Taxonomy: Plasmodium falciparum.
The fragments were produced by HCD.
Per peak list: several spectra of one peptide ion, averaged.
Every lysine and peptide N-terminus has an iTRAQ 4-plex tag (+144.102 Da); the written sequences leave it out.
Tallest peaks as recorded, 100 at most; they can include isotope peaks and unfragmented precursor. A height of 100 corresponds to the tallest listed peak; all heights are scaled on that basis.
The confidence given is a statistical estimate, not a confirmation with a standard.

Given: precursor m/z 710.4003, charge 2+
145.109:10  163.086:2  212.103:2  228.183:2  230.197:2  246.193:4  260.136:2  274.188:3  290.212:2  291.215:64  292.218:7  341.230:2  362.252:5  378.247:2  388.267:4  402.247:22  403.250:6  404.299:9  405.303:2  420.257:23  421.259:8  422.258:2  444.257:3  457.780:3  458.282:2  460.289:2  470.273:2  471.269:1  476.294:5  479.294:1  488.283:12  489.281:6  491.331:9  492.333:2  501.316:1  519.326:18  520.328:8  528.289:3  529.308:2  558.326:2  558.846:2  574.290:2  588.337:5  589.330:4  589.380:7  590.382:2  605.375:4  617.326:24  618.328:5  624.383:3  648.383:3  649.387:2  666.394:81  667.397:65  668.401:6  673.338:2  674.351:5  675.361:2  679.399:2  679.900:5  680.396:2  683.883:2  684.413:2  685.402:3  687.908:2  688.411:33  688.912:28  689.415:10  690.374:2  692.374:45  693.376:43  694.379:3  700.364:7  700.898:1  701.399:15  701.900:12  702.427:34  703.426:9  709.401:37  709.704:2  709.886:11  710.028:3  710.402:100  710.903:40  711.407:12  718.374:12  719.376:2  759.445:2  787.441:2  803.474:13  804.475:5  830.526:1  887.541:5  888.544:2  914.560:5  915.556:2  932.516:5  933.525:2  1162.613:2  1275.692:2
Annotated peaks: 291.215 = y1, 404.299 = y2, 491.331 = y3, 605.375 = y4, 702.427 = y5, 803.474 = y6, 932.516 = y7, 1162.613 = y9, 488.283 = b3, 617.326 = b4, 718.374 = b5, 274.188 = y1-NH3, 684.413 = y5-H2O, 685.402 = y5-NH3, 341.230 = b2-H2O, 470.273 = b3-H2O, 700.364 = b5-H2O, 230.197 = a1, 460.289 = a3, 589.330 = a4, 690.374 = a5, 701.399 = precursor-H2O²⁺, 710.402 = precursor²⁺, 212.103 = internal-PN, 145.109 = cleaved tag, 292.218 = y1 iso1, 405.303 = y2 iso1, 471.269 = b3-H2O iso1, 489.281 = b3 iso1, 492.333 = y3 iso1, 618.328 = b4 iso1, 701.900 = precursor-H2O²⁺ iso1, 703.426 = y5 iso1, 710.903 = precursor²⁺ iso1, 711.407 = precursor²⁺ iso2, 719.376 = b5 iso1, 804.475 = y6 iso1, 933.525 = y7 iso1
Top hit: LTEETPNSLK
Match probability: 0.99
Modifications: only the fixed ones | Molecular formula: C56[13C]6H106N14[15N]2O21 | Calculated mass: 1418.7860 Da | Matched intensity: 44% | Order not shown by the fragments: T2-E3